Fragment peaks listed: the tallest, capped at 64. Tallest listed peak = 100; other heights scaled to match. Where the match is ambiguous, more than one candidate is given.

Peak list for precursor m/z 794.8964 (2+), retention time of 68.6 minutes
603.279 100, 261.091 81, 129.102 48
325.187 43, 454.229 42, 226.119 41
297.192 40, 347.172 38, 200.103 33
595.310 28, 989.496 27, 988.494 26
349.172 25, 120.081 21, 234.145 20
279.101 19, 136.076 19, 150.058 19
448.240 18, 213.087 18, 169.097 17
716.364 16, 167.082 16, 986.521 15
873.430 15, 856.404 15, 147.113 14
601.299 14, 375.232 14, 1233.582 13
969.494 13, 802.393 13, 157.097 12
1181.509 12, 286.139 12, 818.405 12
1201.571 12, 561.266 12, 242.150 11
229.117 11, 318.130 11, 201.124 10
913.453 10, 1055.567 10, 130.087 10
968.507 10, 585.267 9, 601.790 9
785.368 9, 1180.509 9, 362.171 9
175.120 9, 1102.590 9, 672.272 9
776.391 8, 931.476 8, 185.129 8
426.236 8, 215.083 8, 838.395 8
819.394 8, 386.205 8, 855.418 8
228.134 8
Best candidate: TTDVTGNIALPAGVEM (prob. 0.90)
PTMs: none
Molecular formula: C67H113N17O25S
Calculated mass: 1587.7814 Da
Precursor mass error: -2.0 ppm
Intensity explained: 43%
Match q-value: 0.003
Neutral mass: 1587.778 Da
Termini: one end was not made by the enzyme
Order not shown by the fragments: T1-D3, V4-I8, P11-V14
Annotation:
y1: 150.06
y2: 279.10
y6: 603.28
y7: 716.36
b3: 318.13
b8: 802.39
b9: 873.43
b10: 986.52
y2-H2O: 261.09
y6-H2O: 585.27
b8-NH3: 785.37
b9-H2O: 855.42
b9-NH3: 856.40
b10-H2O: 968.51
b10-NH3: 969.49
internal PAG: 226.12
internal AGV: 228.13
internal GVE: 286.14
internal PAGV: 325.19
internal TGNI: 386.21
internal PAGVE: 454.23

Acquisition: Source species: Maribacter sp. MAR_2009_72. Digestion: trypsin. Instrument = Q Exactive HF; fragmentation = HCD.